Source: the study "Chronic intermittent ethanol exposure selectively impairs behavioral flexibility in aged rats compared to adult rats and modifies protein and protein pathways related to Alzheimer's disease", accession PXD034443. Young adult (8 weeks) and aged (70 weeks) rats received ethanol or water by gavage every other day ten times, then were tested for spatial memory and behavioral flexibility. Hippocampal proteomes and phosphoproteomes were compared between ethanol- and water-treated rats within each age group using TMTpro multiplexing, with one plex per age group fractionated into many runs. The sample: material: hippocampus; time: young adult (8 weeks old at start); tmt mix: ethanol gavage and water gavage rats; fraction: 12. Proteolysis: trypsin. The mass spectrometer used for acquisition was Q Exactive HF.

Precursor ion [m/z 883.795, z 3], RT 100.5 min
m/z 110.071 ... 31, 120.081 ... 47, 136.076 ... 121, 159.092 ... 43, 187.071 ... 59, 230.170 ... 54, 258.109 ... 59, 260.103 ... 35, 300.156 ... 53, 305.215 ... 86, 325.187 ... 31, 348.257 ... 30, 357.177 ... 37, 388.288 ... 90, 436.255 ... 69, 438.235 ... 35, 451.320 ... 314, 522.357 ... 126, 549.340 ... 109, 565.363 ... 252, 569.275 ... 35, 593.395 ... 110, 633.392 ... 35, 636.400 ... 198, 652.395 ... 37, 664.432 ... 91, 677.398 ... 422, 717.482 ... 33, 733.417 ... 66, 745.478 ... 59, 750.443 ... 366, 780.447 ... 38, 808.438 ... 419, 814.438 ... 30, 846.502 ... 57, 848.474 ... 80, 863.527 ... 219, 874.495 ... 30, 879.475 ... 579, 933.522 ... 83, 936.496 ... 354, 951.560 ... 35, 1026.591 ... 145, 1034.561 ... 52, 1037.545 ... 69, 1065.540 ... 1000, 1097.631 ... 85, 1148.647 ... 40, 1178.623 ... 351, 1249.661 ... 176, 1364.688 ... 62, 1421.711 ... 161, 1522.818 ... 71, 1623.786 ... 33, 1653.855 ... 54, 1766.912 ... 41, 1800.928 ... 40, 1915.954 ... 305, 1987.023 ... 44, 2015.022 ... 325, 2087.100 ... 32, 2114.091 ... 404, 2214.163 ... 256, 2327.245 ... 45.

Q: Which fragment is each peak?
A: 451.320 is y1 +K(tmtpro); 565.363 is y2 +N; 636.400 is y3 +A; 750.443 is y4 +N; 863.527 is y5 +L; 1026.591 is y6 +Y; 1097.631 is y7 +A; 436.255 is b1 +(tmtpro)-M; 549.340 is b2 +I; 677.398 is b3 +Q; 808.438 is b4 +M; 879.475 is b5 +A; 936.496 is b6 +G; 1065.540 is b7 +E; 1178.623 is b8 +I; 1249.661 is b9 +A; 1364.688 is b10 +D; 1421.711 is b11 +G; 1623.786 is b13 +MA; 733.417 is y4-NH3; 846.502 is y5-NH3; 780.447 is a4; 1037.545 is a7; 187.071 is internal GE; 258.109 is internal AGE; 300.156 is internal GEI; 357.177 is internal IADG; 136.076 is Y immonium; 305.215 is intact tag

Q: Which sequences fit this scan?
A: (tmtpro)-MIQMAGEIADGMAYLNANK(tmtpro)
Reliability: very high, 99%
Runners-up: none close

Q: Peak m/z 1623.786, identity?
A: m/z 1623.786 is b13: the first 13 residues (MIQMAGEIADGMA), charge 1+.

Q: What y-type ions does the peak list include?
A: y1, y2, y3, y4, y5, y6 and y7.